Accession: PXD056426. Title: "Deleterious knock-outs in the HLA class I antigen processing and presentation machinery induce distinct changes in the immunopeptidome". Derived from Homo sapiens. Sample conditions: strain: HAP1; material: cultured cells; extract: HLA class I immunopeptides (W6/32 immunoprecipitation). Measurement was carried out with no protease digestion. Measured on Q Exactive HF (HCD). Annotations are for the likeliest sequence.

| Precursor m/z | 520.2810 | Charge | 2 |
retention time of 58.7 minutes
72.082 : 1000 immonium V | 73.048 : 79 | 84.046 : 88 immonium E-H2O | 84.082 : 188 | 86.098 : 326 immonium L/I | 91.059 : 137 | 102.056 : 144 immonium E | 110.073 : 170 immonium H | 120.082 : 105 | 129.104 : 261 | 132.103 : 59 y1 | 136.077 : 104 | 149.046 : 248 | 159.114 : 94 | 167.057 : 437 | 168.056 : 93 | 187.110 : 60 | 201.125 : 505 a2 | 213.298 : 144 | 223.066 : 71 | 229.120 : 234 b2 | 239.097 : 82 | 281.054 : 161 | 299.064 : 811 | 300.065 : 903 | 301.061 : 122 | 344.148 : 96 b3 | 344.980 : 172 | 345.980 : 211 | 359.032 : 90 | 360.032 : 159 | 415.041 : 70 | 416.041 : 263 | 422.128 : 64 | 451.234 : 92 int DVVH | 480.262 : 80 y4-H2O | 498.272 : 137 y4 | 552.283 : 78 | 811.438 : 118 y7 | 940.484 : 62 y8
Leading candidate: VEDVVHTQL
How sure: high, 99%
Modified residues: none | Elemental formula: C45H74N12O16 | Error: +12.4 ppm | Matched intensity: 37% | Backbone bonds with an ion: 5 of 8 | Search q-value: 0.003 | Neutral mass: 1038.547 Da | Order not fixed by the main ion series: H6-Q8